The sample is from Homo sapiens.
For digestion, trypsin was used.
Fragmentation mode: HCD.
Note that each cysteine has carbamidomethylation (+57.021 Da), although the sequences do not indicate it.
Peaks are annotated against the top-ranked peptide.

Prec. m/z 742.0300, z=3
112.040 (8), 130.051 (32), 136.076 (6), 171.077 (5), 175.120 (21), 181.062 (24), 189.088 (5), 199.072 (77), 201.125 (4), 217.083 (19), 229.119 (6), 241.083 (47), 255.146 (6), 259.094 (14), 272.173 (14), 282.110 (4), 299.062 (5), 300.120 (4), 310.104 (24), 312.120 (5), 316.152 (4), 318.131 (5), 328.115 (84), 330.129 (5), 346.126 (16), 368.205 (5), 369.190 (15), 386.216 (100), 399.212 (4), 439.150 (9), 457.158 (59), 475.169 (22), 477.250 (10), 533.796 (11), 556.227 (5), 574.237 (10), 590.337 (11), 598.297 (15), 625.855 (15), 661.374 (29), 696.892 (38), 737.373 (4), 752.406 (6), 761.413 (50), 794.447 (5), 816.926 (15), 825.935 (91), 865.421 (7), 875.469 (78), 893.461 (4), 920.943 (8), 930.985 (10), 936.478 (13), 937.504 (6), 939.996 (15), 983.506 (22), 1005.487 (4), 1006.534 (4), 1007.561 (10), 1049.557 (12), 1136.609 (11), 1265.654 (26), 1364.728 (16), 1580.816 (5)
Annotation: y1 at 175.12, y2 at 272.17, y3 at 386.22, y5 at 598.30, y8++ at 477.25, y9++ at 533.80, y10++ at 590.34, y11++ at 625.86, y12++ at 661.37, y13++ at 696.89, y14++ at 761.41, y15++ at 825.94, y16++ at 875.47, y17++ at 940.00, y18++ at 983.51, b1 at 130.05, b2 at 259.09, b3 at 346.13, b4 at 475.17, b5 at 574.24, y2-NH3 at 255.15, y3-H2O at 368.21, y3-NH3 at 369.19, y6-NH3 at 737.37, y9-NH3 at 1049.56, y14-H2O++ at 752.41, y15-H2O++ at 816.93, y17-H2O++ at 930.99, b2-H2O at 241.08, b3-H2O at 328.12, b4-H2O at 457.16, b5-H2O at 556.23, a3 at 318.13, int(ES-CO) at 189.09, int(ES-H2O) at 199.07, int(EV-CO) at 201.13, int(ES) at 217.08, int(EV) at 229.12, int(EEA-H2O) at 312.12, int(SEV) at 316.15, int(EEA) at 330.13
Putative peptide: (ac)-SESEVEEAAAIIAQRPDNPR
How sure: high
Close rivals: n/a
PTMs: acetylation on the N-terminus
Chemical formula: C92H150N28O36
Theoretical neutral mass: 2223.0768 Da
Precursor error: -3.9 ppm
Matched intensity: 83%
From protein: Drebrin (DBN1, Q16643)
Taxon: Homo sapiens
Residues the ladder does not order: A13-R15, P16-D17